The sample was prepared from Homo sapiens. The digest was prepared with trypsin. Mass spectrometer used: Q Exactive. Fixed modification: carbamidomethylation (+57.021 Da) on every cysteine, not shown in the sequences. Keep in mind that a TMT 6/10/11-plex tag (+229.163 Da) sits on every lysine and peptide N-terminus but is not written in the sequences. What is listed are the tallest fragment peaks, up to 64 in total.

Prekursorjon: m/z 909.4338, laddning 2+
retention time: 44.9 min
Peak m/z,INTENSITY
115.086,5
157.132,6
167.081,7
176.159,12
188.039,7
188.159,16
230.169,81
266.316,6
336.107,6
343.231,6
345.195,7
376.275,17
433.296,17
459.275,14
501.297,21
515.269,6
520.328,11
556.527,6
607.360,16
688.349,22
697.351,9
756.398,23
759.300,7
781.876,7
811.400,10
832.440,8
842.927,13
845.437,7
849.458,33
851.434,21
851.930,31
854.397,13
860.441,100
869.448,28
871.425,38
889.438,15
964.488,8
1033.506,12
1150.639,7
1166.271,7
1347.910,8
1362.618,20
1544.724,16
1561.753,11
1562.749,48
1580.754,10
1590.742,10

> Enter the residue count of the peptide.
Peptide length = 11 residues.

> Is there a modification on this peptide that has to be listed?
Yes. To be listed: phosphorylation on S4.

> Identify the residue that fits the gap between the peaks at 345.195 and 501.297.
The spacing of 156.102 matches arginine (R), whose residue mass is 156.101.

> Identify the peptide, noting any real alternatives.
1) DRWS[Phospho]DNQSSGK (0.99)

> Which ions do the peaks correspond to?
m/z 230.169: tag ion
m/z 345.195: b1
m/z 376.275: y1
m/z 433.296: y2
m/z 501.297: b2
m/z 520.328: y3
m/z 607.360: y4
m/z 688.349: y10-H3PO4^2
m/z 756.398: b4-H3PO4
m/z 832.440: y6-NH3
m/z 849.458: y6
m/z 860.441: precursor-H3PO4^2
m/z 871.425: b5-H3PO4
m/z 964.488: y7
m/z 1033.506: y8-H3PO4

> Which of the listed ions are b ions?
b1 and b2.

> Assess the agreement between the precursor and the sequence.
The calculated m/z equals 909.4328; accordingly, the error equals +1.1 ppm.

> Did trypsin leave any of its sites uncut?
1, on the C-terminal side of R2.

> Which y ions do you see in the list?
y1, y2, y3, y4, y6 and y7.